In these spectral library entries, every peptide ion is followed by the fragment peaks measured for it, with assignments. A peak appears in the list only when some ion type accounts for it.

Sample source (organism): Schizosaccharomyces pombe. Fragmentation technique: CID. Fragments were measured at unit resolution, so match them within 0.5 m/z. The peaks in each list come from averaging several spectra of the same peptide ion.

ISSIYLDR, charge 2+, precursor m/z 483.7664
(173.10, 4) a2
(183.10, 3) b2-H2O
(201.10, 9) b2
(270.10, 4) b3-H2O
(290.20, 4) y2
(373.30, 3) a4
(374.70, 100) y6-H2O²⁺
(383.30, 10) b4-H2O
(401.30, 4) b4
(403.20, 11) y3
(474.60, 51) precursor-H2O²⁺
(566.30, 45) y4
(567.30, 5) y4 M+1
(679.50, 8) y5
(766.40, 51) y6
(767.40, 5) y6 M+1
(853.50, 10) y7
Estimated probability: 99%